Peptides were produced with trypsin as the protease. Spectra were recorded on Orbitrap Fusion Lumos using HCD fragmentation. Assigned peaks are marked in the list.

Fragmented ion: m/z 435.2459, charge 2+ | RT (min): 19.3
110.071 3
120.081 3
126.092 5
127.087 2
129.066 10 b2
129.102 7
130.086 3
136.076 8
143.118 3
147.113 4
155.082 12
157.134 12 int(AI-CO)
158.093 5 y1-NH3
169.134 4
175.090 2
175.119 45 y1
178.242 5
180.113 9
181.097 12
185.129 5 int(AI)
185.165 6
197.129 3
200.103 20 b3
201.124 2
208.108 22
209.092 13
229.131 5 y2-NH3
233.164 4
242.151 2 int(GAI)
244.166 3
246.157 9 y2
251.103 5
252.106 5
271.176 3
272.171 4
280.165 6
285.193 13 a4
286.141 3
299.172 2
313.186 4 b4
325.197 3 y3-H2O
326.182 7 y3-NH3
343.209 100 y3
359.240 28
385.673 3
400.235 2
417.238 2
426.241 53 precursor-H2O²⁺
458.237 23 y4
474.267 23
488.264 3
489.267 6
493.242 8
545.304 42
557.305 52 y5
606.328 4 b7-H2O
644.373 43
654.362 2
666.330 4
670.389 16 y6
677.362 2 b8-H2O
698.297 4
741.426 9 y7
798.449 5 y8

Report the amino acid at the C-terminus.
R, that is, arginine.

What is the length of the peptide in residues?
9 residues long.

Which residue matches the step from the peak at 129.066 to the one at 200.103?
Measured gap 71.037 versus residue mass 71.037: a match to alanine (A).

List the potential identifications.
AGAIVDPAR
Confidence in the match: 0.99
Probable second peptide in the scan: QPVADIAR/2 at m/z 435.25, with 359.240 is y3; 474.267 is y4; 545.304 is y5; 644.373 is y6